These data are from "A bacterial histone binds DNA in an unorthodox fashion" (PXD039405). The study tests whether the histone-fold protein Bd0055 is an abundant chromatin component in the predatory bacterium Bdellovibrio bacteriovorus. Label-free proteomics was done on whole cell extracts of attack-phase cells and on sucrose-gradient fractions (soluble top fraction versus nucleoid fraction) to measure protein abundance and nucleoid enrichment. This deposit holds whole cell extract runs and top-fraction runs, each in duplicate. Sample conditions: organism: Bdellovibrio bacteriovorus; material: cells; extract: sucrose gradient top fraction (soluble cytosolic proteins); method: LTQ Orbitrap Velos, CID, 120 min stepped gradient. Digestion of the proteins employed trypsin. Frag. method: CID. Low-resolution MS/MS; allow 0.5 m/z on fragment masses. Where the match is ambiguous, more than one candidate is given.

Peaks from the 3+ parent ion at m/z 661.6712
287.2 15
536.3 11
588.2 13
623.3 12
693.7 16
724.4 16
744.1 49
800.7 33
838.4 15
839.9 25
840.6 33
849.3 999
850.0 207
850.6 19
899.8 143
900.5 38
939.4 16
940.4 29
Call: NATPITNK[Carbamidomethyl]FTNTSGFANK
Confidence in the match: moderate
Neutral mass: 1981.992 Da
Ion assignments:
ion	m/z
b3	287.2
y5	536.3
y6	623.3
y7	724.4
y14++	800.7
y8	838.4
y15-H2O++	839.9
y15++	849.3
y16++	899.8
y9	939.4